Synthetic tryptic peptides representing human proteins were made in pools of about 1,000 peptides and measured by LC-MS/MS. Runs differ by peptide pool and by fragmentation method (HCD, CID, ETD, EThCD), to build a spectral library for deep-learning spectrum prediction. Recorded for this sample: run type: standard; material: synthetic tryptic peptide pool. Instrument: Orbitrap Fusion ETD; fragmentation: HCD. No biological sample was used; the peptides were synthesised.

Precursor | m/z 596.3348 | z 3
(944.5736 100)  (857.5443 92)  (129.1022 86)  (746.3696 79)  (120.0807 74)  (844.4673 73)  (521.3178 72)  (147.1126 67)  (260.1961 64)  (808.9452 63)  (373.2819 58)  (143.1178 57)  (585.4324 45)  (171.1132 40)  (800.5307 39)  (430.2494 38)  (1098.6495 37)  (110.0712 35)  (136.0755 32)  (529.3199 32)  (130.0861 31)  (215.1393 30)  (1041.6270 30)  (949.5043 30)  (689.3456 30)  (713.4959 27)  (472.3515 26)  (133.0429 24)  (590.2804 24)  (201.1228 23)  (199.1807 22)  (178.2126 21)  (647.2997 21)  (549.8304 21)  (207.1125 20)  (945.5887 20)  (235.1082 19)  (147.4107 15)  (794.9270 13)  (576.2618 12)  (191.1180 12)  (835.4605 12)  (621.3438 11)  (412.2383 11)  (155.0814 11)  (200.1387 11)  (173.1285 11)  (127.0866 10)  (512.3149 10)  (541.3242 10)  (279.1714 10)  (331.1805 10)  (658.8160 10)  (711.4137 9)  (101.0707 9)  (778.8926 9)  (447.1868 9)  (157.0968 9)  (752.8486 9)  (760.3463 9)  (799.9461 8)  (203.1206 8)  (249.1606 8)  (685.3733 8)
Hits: {"VAKMVC[+57.0215]GPSGSQLVLLK": "secure, 99%"}
Monoisotopic mass: 1785.9845 Da
Backbone bonds with an ion: 15 of 16
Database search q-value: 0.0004
Precursor neutral mass: 1785.983 Da
Peptide ends: one end was not made by the enzyme
Order not shown by the fragments: K3-M4
Marked peaks:
- y9, 944.5736
- y8, 857.5443
- y1-H2O, 129.1022
- b7, 746.3696
- y16++, 844.4673
- y10++, 521.3178
- y1, 147.1126
- y2, 260.1961
- y15++, 808.9452
- y3, 373.2819
- a2, 143.1178
- y5, 585.4324
- b2, 171.1132
- y7, 800.5307
- b4, 430.2494
- y11, 1098.6495
- b5, 529.3199
- y1-NH3, 130.0861
- y10, 1041.6270
- b6, 689.3456
- y6, 713.4959
- y4, 472.3515
- immonium C(cam), 133.0429
- y11++, 549.8304
- b4-NH3++, 207.1125
- y9 isotope, 945.5887
- y16-H2O++, 835.4605
- b4-H2O, 412.2383
- GP internal, 155.0814
- AK internal, 200.1387
- GP-CO internal, 127.0866
- y10-H2O++, 512.3149
- y11-NH3++, 541.3242
- AKM internal, 331.1805
- immonium Q, 101.0707
- y15-H2O++, 799.9461